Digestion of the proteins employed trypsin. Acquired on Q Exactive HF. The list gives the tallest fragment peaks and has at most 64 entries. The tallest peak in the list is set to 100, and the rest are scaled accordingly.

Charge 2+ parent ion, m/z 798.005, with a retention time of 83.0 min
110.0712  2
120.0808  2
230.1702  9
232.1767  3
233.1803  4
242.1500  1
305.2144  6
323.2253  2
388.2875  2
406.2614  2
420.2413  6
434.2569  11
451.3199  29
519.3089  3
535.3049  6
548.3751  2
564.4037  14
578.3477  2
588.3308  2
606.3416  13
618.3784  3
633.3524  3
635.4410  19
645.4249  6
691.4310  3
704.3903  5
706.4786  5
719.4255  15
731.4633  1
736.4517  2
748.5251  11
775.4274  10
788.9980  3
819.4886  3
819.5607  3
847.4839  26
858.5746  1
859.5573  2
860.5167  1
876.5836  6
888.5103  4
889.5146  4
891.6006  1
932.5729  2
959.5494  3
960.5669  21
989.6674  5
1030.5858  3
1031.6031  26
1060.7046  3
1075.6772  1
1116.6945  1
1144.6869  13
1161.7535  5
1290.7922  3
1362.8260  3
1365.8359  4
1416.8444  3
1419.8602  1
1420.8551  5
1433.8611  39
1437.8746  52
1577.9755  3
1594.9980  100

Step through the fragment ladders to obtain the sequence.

The precursor sits at m/z 798.005 with charge 2+, so the neutral mass is 1593.995 Da.

y series read C-terminus first; origin at water plus a proton (19.018):
y1 451.3199: +432.3021 = K(+304.21)
y2 564.4037: +113.0838 = L/I
y3 635.4410: +71.0373 = A
y4 748.5251: +113.0841 = L/I
y5 876.5836: +128.0585 = Q
y6 989.6674: +113.0838 = L/I
y7 1060.7046: +71.0372 = A
y8 1161.7535: +101.0489 = T
Last y ion to whole peptide (MH+): 433.25 = E with the terminal +304.21

From the N-terminus, the b series, with one proton (1.007) as its origin:
b1 434.2569: +433.2496 = E with the terminal +304.21
b2 535.3049: +101.0480 = T
b3 606.3416: +71.0367 = A
b4 719.4255: +113.0839 = L/I
b5 847.4839: +128.0584 = Q
b6 960.5669: +113.0830 = L/I
b7 1031.6031: +71.0362 = A
b8 1144.6869: +113.0838 = L/I
End of the b ladder to MH+ - H2O: 432.31 = K(+304.21)

This spectrum was matched to [+304.2071]-ETALQLAIK[+304.2071], which has a computed mass of 1593.995 Da. The ladders do not distinguish L from I.

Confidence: very strong
Explained peaks:
- internal LQ, 242.1500
- tag ion, 305.2144
- a_1, 406.2614
- b_1, 434.2569
- y_1, 451.3199
- b_2, 535.3049
- y_2, 564.4037
- a_3, 578.3477
- b_3-H2O, 588.3308
- b_3, 606.3416
- y_3, 635.4410
- a_4, 691.4310
- b_4, 719.4255
- y_4, 748.5251
- precursor-H2O^2, 788.9980
- a_5, 819.4886
- b_5, 847.4839
- y_5-NH3, 859.5573
- y_5, 876.5836
- a_6, 932.5729
- b_6, 960.5669
- y_6, 989.6674
- b_7, 1031.6031
- y_7, 1060.7046
- a_8, 1116.6945
- b_8, 1144.6869
- y_8, 1161.7535
- precursor, 1594.9980
Likely also present: [+304.2071]-DVNAAIAAIK[+304.2071] (2+, m/z 797.49): b_2 519.3089, b_3 633.3524, b_4 704.3903, y_4 706.4786, b_5 775.4274, y_5 819.5607, b_6 888.5103, b_7 959.5494, b_8 1030.5858, y_8 1075.6772